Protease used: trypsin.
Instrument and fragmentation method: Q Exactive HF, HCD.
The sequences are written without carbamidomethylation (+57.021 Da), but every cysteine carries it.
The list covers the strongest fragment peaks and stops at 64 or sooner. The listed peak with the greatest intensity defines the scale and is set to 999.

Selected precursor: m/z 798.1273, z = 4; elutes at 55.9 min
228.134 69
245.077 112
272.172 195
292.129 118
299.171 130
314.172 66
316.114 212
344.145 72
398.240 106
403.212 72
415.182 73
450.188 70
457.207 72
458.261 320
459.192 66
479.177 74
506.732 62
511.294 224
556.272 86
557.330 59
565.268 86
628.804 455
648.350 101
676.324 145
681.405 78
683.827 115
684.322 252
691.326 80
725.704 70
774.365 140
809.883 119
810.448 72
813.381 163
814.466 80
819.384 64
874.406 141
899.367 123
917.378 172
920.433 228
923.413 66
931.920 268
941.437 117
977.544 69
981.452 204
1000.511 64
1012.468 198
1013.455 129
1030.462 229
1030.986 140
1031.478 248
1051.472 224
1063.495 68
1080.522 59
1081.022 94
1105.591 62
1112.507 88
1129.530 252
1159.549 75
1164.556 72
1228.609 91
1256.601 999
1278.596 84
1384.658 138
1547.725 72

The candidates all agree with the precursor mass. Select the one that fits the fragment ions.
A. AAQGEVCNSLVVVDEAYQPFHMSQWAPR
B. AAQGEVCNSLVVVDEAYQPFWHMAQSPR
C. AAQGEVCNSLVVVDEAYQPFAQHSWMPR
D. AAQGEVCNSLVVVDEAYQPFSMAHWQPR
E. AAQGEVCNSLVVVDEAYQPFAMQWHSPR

Best fit: C

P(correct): 99%
Peak annotations:
mz,ion
245.08,int DE
272.17,y2
292.13,int YQ
314.17,int VVD
316.11,int DEA
344.15,int VDE
403.21,y3
415.18,int WMP
457.21,b5
479.18,int DEAY
556.27,b6
628.80,y10^2
676.32,y5
683.83,y11-H2O^2
684.32,y11-NH3^2
774.37,y12^2
809.88,y13^2
813.38,y6
874.41,y14^2
899.37,b9-H2O
917.38,b9
931.92,y15^2
941.44,y7
981.45,y16^2
1030.46,b10
1030.99,y17^2
1080.52,y18^2
1081.02,y18^2+i
1112.51,b11-NH3
1129.53,b11
1159.55,y9
1228.61,b12
1256.60,y10
1384.66,y11
1547.73,y12
Another precursor seems to contribute: LATELTGWQINIMTQEESAQK (3+, m/z 797.73): y6 691.33, y7 819.38, y8 920.43, b9 1000.51, y9 1051.47, y10 1164.56, y11 1278.60